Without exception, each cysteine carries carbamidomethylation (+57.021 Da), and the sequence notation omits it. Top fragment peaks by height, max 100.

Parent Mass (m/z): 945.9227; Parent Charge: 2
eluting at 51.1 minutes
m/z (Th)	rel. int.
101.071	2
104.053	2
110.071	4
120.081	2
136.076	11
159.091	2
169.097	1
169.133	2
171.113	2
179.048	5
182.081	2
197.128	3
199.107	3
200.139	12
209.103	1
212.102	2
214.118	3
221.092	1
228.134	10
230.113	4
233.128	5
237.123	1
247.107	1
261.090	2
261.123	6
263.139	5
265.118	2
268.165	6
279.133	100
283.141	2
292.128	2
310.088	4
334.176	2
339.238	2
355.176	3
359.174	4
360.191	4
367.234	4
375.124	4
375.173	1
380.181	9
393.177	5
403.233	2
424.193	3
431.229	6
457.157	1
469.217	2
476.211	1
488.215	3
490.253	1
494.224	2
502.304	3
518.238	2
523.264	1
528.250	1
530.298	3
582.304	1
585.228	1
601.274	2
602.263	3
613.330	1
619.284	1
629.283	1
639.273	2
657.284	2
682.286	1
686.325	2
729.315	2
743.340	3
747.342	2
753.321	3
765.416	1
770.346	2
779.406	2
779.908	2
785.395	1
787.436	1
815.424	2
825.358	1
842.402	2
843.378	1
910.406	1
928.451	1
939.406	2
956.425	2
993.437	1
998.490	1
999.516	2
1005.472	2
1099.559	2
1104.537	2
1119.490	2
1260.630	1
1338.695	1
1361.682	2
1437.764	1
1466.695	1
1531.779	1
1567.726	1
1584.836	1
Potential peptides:
  NIMENPAWYTQYTPY 0.99
Calculated monoisotopic mass: 1889.8294 Da | Observed mass: 1889.831 Da | Cleavage: one end was not made by the enzyme | Stretches of unproven order: N1-I2, P6-A7, T10-Y12
Peak annotations: y1 (182.081), y2 (279.133), y3 (380.181), b2 (228.134), b3 (359.174), b4 (488.215), b5 (602.263), b7 (770.346), b8 (956.425), b9 (1119.490), y2-H2O (261.123), b5-NH3 (585.228), b6-NH3 (682.286), b7-NH3 (753.321), b8-NH3 (939.406), a2 (200.139), internal PA (169.097), internal TP-CO (171.113), internal TP (199.107), internal NP (212.102), internal TQ (230.113), internal YT-CO (237.123), internal YT-H2O (247.107), internal ME (261.090), internal YT (265.118), internal NPA (283.141), internal QY (292.128), internal PAW (355.176), internal YTQ (393.177), internal NPAW (469.217), internal TQYT (494.224), internal PAWY (518.238), internal PAWYT (619.284), internal PAWYTQ (747.342), imm Q (101.071), imm M (104.053), imm Y (136.076), imm W (159.091)

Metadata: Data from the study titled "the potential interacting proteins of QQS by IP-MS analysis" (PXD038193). The biological source of the sample is Arabidopsis thaliana. Sample details: material: anthers; time: flower stage 12-15; genotype: wild type; extract: anti-FLAG immunoprecipitation. The proteins underwent trypsin digestion. MS/MS on LTQ, fragmentation by HCD.